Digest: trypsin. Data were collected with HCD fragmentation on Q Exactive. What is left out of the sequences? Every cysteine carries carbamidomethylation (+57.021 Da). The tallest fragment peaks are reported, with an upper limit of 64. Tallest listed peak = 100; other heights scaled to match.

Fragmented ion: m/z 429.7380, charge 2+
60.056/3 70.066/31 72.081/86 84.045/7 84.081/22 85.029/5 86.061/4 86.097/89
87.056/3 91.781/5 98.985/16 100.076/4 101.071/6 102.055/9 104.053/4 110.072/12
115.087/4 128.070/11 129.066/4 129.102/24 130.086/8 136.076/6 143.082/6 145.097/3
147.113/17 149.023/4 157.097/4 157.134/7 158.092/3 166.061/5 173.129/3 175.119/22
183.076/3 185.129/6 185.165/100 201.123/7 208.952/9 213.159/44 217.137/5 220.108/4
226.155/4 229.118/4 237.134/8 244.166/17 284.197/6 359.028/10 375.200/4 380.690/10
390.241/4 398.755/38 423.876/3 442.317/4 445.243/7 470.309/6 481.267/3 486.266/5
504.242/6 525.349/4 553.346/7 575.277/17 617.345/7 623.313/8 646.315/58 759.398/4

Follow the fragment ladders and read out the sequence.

In neutral form, the 2+ precursor at m/z 429.7380 has a mass of 857.461 Da.

y ions read from the C-terminal end; the starting point is water plus a proton (19.018):
y1 175.119: +156.101 = R
y3 375.200: +200.081 = a gap that could be A + E
y4 504.242: +129.042 = E
y5 575.277: +71.035 = A
y6 646.315: +71.038 = A
y7 759.398: +113.083 = L/I
From the last y ion up to MH+: 99.07 = V

Stepping through the b ions from the N-terminus, beginning from a proton (1.007):
b2 213.159: +212.152 = a gap that could be L/I + V
b3 284.197: +71.038 = A

These singly charged ions give only part of the sequence: VLAAE[200.081]R. Leu and Ile weigh the same, so both are written L.

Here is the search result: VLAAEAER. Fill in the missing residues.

200.081 = AE (calculated 200.080)
The peptide's calculated mass is 857.461 Da.

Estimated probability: 0.99
Ion assignments: 72.081 (imm(V)); 84.045 (imm(E-H2O)); 86.097 (imm(L/I)); 102.055 (imm(E)); 115.087 (internal AA-CO); 143.082 (internal AA); 157.134 (internal LA-CO); 158.092 (y1-NH3); 175.119 (y1); 185.129 (internal LA); 185.165 (a2); 213.159 (b2); 284.197 (b3); 375.200 (y3); 504.242 (y4); 575.277 (y5); 646.315 (y6); 759.398 (y7)